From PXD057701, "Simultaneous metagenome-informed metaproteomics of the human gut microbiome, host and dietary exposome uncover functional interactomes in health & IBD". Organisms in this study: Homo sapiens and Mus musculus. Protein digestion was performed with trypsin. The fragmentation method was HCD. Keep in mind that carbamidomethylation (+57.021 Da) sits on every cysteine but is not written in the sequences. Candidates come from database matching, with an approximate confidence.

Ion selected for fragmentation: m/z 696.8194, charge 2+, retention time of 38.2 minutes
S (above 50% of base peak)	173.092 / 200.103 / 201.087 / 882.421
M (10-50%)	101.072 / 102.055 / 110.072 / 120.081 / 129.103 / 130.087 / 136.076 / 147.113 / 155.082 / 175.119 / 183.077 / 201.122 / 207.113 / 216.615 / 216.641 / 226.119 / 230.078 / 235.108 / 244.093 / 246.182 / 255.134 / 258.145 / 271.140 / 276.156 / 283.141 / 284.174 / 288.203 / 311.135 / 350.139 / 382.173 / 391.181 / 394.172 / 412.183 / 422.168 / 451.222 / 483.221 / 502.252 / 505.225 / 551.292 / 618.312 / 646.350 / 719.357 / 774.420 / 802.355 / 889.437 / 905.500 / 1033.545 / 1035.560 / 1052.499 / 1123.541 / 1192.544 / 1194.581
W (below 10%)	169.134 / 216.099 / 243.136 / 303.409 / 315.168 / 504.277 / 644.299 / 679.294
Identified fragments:
mz,ion
147.113,y1
276.156,y2
391.181,y3
505.225,y4
618.312,y5
719.357,y6
882.421,y7
1192.544,y11
201.087,b2
129.103,y1-H2O
130.087,y1-NH3
258.145,y2-H2O
183.077,b2-H2O
173.092,a2
311.135,internal GD(-h2o)GV
102.055,imm(E)
136.076,imm(Y)
Match: AEGD(-h2o)GVYTLNDEK, probability 0.85
Monoisotopic mass: 1391.6205 Da
Precursor error: +2.7 ppm
Explained intensity: 40%
Cleavages seen: 8 of 12
Protein: Haptoglobin (Hp, Q61646)
Location: 60-72
Residues the ladder does not order: A1-E2, G3-V6